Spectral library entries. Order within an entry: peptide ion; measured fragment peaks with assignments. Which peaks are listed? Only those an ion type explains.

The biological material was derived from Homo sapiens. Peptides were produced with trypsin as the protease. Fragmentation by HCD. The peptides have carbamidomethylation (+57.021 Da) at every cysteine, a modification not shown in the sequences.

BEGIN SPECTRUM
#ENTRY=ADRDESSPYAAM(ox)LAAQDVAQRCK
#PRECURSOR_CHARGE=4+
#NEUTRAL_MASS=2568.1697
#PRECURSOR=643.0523
102.06/35 = Imm-E
129.10/70 = y1-18
130.09/31 = y1-17
136.08/98 = Imm-Y
147.11/57 = y1
159.08/25 = a2
233.13/51 = int. PY-28
261.12/35 = int. PY
420.68/51 = b8-18^2+
429.68/25 = b8^2+
538.27/32 = y9^2+
573.79/61 = y10^2+
587.24/26 = b5
603.63/33 = y16^3+
630.33/54 = y11^2+
703.85/51 = y12^2+
707.37/46 = y13-64^2+
739.37/55 = y13^2+
742.88/44 = y14-64^2+
761.30/100 = b7
774.88/61 = y14^2+
775.39/74 = y14^2+ isotope
856.41/40 = y15^2+
876.43/25 = y7
904.93/32 = y16^2+
1021.43/29 = b9
END SPECTRUM
Reliability: confident, 99%

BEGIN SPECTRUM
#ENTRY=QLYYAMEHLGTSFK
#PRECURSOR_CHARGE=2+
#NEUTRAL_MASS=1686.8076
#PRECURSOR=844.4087
120.08/8 = Imm-F
129.10/10 = y1-18
136.08/81 = Imm-Y
147.11/14 = y1
214.15/70 = a2
224.14/30 = b2-18
225.12/8 = b2-17
242.15/48 = b2
294.18/12 = y2
381.21/13 = y3
387.20/18 = b3-18
388.18/25 = b3-17
405.21/44 = b3
482.26/9 = y4
539.28/35 = y5
550.26/8 = b4-18
551.25/20 = b4-17
560.77/12 = y10^2+
622.29/19 = b5-17
642.31/18 = y11^2+
652.36/25 = y6
723.84/18 = y12^2+
789.42/39 = y7
835.40/52 = precursor-18^2+
835.90/100 = precursor-17^2+
900.45/8 = y8-18
918.47/33 = y8
1049.51/50 = y9
1102.53/7 = y10-18
1120.54/62 = y10
1283.61/49 = y11
1446.67/48 = y12
END SPECTRUM
Reliability: confident, 99%

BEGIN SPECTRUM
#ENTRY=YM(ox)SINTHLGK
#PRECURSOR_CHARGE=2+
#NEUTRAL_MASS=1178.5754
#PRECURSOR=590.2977
129.10/42 = y1-18
136.08/90 = Imm-Y
204.13/35 = y2
247.11/11 = b2-64
311.11/32 = b2
317.22/22 = y3
380.13/7 = b3-18
398.14/7 = b3
454.28/8 = y4
508.76/8 = y9^2+
558.30/26 = precursor-64^2+
581.79/9 = precursor-17^2+
669.37/35 = y6
782.45/11 = y7
851.47/10 = y8-18
869.49/100 = y8
END SPECTRUM
Reliability: confident, 99%